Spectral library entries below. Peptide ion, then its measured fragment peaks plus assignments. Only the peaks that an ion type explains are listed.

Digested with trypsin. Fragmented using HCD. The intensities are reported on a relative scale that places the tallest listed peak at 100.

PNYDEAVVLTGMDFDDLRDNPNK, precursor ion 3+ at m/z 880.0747
* mass_to_charge=147.112 h=17 annotation=y1
* mass_to_charge=184.108 h=17 annotation=a2
* mass_to_charge=212.103 h=100 annotation=b2
* mass_to_charge=245.076 h=11 annotation=internal DE
* mass_to_charge=270.181 h=10 annotation=internal AVV
* mass_to_charge=316.113 h=16 annotation=internal DEA
* mass_to_charge=358.208 h=16 annotation=y3
* mass_to_charge=375.166 h=37 annotation=b3
* mass_to_charge=415.185 h=16 annotation=internal DEAV
* mass_to_charge=472.247 h=13 annotation=y4
* mass_to_charge=473.168 h=14 annotation=b4-17
* mass_to_charge=490.194 h=40 annotation=b4
* mass_to_charge=690.277 h=30 annotation=b6
* mass_to_charge=789.345 h=16 annotation=b7
* mass_to_charge=819.369 h=34 annotation=y14(2+)
* mass_to_charge=856.464 h=32 annotation=y7
* mass_to_charge=875.908 h=34 annotation=y15(2+)
* mass_to_charge=925.444 h=17 annotation=y16(2+)
* mass_to_charge=925.942 h=36 annotation=y16(2+)+i
* mass_to_charge=971.498 h=15 annotation=y8
* mass_to_charge=1086.526 h=13 annotation=y9
* mass_to_charge=1233.589 h=32 annotation=y10
* mass_to_charge=1348.615 h=36 annotation=y11
* mass_to_charge=1519.659 h=12 annotation=y13-17
* mass_to_charge=1536.693 h=32 annotation=y13
* mass_to_charge=1637.716 h=33 annotation=y14
* mass_to_charge=1750.799 h=28 annotation=y15
ID confidence: near certain, 99%